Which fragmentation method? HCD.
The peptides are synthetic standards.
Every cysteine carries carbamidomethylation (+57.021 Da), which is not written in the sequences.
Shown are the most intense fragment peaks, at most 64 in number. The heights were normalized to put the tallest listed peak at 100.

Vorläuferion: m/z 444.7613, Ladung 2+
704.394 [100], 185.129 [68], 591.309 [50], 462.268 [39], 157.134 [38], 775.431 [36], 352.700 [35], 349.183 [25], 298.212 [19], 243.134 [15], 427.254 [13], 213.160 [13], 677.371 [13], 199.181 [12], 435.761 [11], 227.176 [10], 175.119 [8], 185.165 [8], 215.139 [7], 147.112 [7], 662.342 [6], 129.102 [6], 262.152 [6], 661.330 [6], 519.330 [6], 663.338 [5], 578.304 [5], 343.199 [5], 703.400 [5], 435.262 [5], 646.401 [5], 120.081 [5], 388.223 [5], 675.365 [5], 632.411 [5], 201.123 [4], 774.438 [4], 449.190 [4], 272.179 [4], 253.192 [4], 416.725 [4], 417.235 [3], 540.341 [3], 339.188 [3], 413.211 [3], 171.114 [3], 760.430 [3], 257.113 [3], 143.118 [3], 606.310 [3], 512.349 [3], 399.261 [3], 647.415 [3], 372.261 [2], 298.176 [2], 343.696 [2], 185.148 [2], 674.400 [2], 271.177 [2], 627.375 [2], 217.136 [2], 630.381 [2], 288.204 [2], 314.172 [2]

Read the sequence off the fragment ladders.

In neutral form, the 2+ precursor at m/z 444.7613 has a mass of 887.508 Da.

From a start of water plus a proton (19.018), the y ions read from the C-terminal end:
y1 175.119: +156.101 = R
y2 262.152: +87.033 = S
y3 349.183: +87.031 = S
y4 462.268: +113.085 = L/I
y5 591.309: +129.041 = E
y6 704.394: +113.085 = L/I
y7 775.431: +71.037 = A
Final y -> MH+: 113.08 = L/I

Stepping through the b ions from the N-terminus, beginning from a proton (1.007):
b2 185.129: +184.122 = a gap that could be A + L/I
b3 298.212: +113.083 = L/I
b4 427.254: +129.042 = E
b5 540.341: +113.087 = L/I
b6 627.375: +87.034 = S
Beyond the last b ion, up to the whole peptide (MH+, less water): 243.13 = a gap that could be D + K, or R + S

Record: peptide LALELSSR, matched; mass 887.508 Da, calculated. The mass differences alone cannot distinguish L from I.

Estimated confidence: 0.99
Matched peaks:
- 157.134: a2
- 175.119: y1
- 185.129: b2
- 201.123: LS internal
- 215.139: LE-CO internal
- 243.134: LE internal
- 262.152: y2
- 298.212: b3
- 314.172: ALE internal
- 343.696: y6-H2O++
- 349.183: y3
- 352.700: y6++
- 388.223: y7++
- 399.261: a4
- 427.254: b4
- 435.761: parent-H2O++
- 462.268: y4
- 540.341: b5
- 591.309: y5
- 627.375: b6
- 704.394: y6
- 775.431: y7